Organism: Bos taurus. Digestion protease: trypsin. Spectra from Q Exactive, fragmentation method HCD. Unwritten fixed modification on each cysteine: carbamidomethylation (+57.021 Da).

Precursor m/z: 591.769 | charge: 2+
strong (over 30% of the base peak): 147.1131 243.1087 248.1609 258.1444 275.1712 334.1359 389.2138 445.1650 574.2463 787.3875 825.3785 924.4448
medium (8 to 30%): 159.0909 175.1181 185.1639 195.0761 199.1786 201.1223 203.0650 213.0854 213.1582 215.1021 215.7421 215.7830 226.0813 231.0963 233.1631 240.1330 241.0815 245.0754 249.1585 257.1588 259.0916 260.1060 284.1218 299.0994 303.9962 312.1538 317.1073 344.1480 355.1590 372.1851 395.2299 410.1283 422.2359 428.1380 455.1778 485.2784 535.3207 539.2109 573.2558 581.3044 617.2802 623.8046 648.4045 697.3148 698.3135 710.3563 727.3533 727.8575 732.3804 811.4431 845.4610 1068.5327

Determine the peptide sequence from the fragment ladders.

The 2+ precursor at m/z 591.769 corresponds to a neutral mass of 1181.523 Da.

y series, read from the C-terminus, starting from water plus a proton (19.018):
y1 147.1131: +128.0953 = K
y2 248.1609: +101.0478 = T
y3 395.2299: +147.0690 = F
y4 581.3044: +186.0745 = W
y5 710.3563: +129.0519 = E
y6 825.3785: +115.0222 = D
y7 924.4448: +99.0663 = V
MH+ exceeds the last y ion by 258.09, corresponding to possibly E + E

These steps get as far as [258.09]VDEWFTK, leaving the gaps open.

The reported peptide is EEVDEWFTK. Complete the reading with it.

EE accounts for the 258.09 gap (calc. 258.085).
Its calculated mass is 1181.524 Da, and the precursor gives 1181.523.

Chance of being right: 99%
Ion assignments:
147.1131  y1
159.0909  imm(W)
231.0963  a2
241.0815  b2-18
248.1609  y2
259.0916  b2
344.1480  internal EVD
395.2299  y3
455.1778  b4-18
581.3044  y4
710.3563  y5
825.3785  y6
924.4448  y7